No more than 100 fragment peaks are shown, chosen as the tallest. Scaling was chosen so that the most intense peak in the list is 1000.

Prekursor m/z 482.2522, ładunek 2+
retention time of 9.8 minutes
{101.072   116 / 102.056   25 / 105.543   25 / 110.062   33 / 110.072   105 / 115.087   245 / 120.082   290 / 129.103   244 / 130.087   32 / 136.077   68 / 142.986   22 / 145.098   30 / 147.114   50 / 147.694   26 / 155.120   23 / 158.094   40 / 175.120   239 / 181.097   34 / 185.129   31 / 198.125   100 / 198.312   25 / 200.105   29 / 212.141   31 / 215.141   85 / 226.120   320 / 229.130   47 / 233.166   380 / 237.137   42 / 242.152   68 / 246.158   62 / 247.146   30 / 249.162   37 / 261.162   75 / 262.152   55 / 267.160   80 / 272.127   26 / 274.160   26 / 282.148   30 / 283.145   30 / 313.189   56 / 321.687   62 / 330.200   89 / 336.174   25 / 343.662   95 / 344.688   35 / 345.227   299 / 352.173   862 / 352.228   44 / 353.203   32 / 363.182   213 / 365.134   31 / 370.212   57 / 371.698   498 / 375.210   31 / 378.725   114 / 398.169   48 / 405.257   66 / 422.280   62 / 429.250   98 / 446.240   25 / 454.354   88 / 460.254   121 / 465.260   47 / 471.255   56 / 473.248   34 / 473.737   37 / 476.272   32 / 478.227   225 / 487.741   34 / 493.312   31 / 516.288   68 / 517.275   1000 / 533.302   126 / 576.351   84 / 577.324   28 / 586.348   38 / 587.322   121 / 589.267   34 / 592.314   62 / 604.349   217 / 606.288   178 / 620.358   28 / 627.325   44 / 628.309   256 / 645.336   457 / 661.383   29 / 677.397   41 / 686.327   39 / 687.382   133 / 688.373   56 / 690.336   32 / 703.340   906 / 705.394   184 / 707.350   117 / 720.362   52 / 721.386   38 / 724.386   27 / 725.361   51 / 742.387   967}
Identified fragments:
| m/z | ion |
|---|---|
| 703.340 | y6 |
| 352.173 | y6^2 |
| 233.166 | a2 |
| 120.082 | Imm-F |
| 175.120 | y1 |
| 478.227 | y4 |
| 606.288 | y5 |
| 101.072 | Imm-Q |
| 343.662 | y6-NH3^2 |
| 261.162 | b2 |
| 262.152 | y2 |
| 158.094 | y1-NH3 |
| 473.737 | prec-NH3^2 |
| 473.248 | prec-H2O^2 |
| 102.056 | Imm-E |
Leading candidate: FLPQSESR [95%]
Modifications: none
Calculated monoisotopic mass: 962.4821 Da
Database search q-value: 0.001
Neutral mass: 962.490 Da
Probable co-eluting peptide: KYLQATPQGDVAR, 3+, precursor 482.93. Ions: y2 246.158, y3 345.227, y4 460.254, y5 517.275, b5 604.349, y6 645.336, b6 705.394, y7 742.387

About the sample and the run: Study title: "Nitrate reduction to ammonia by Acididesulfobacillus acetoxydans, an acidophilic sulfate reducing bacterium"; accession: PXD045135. Taxonomy: Acididesulfobacillus acetoxydans. Conditions of this sample: strain: DSM 29876; material: cells; medium: anoxic basal medium with glycerol and yeast extract; time: mid-exponential phase; treatment: nitrate as electron acceptor (20 mM nitrate). The protease used was trypsin. Mass spectrometer Orbitrap Exploris 480, fragmentation HCD.